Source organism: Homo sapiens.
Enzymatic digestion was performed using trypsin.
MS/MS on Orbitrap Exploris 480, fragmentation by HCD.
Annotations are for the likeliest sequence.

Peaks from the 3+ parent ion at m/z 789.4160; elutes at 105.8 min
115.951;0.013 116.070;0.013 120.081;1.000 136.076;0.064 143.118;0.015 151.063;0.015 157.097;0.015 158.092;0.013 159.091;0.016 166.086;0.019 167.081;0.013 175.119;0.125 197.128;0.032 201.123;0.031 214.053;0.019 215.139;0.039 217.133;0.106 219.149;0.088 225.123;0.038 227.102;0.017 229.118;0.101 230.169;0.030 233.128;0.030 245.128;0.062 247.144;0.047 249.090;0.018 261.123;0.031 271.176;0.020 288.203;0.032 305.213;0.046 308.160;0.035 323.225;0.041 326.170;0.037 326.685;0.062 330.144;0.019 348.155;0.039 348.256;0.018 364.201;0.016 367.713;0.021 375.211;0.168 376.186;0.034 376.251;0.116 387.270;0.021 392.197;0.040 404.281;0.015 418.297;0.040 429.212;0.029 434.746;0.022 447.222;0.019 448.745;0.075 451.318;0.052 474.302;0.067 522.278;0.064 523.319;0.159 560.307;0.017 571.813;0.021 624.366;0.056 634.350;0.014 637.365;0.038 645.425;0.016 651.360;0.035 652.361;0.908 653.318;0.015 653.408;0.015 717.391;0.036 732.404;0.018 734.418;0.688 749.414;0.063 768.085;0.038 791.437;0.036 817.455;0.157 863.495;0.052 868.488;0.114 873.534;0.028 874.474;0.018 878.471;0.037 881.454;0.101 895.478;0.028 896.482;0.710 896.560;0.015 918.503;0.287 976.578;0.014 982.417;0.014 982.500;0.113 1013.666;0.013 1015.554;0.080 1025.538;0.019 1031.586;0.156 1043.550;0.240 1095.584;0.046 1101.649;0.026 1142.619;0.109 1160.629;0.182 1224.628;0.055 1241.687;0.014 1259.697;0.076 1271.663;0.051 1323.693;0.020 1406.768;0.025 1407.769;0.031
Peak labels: imm(F) 120.081 | b(3) 652.361 | b(5) 896.482 | y(6) 734.418 | y(8)-CH4SO 918.503 | b(6) 1043.550 | y(10)-CH4SO 1160.629 | b(2) 523.319 | y(7)-CH4SO 817.455 | y(9)-CH4SO 1031.586 | y(1) 175.119 | b(1) 376.251 | a(5) 868.488 | y(8) 982.500 | b(7) 1142.619 | PF-CO internal 217.133 | VE internal 229.118 | y(7) 881.454 | FV-CO internal 219.149 | a(6) 1015.554 | y(11)-CH4SO 1259.697 | y(4) 474.302 | imm(Y) 136.076 | b(4) 749.414 | PF internal 245.128 | a(3) 624.366 | y(10) 1224.628 | b(8) 1271.663 | FV internal 247.144 | cleaved tag 305.213 | y(9) 1095.584 | PFF internal 392.197 | LT internal 215.139 | PYS internal 348.155 | p-CH4SO 3+ 768.085 | y(5) 637.365 | b(5)-H2O 878.471 | y(6)-NH3 717.391 | FVE internal 376.186 | y(2) 288.203 | LT-H2O internal 197.128 | VE-CO internal 201.123 | PY internal 261.123 | y(12)-CH4SO isotope 1407.769 | PY-CO internal 233.128 | y(12)-CH4SO 1406.768 | y(3) 387.270 | y(6) 2+ 367.713 | y(11) 1323.693 | y(2)-NH3 271.176 | PYS-H2O internal 330.144 | b(6)-H2O 1025.538 | PYSV internal 447.222 | TM[Oxidation] internal 249.090 | a(1) 348.256 | Q[Deamidated]P internal 227.102 | PYSVI internal 560.307 | b(3)-H2O 634.350 | y(1)-NH3 158.092
Likeliest peptide: [TMTpro]-AFQ[Deamidated]PFFVELTM[Oxidation]PYSVIR
Assignment confidence: 99%
Competing matches: none in contention
Modifications: a TMTpro tag on the N-terminus, deamidation on Q3 and oxidation on M11 | Calculated monoisotopic mass: 2365.2353 Da | Mass error: -3.8 ppm | Residues whose order the peaks leave open: none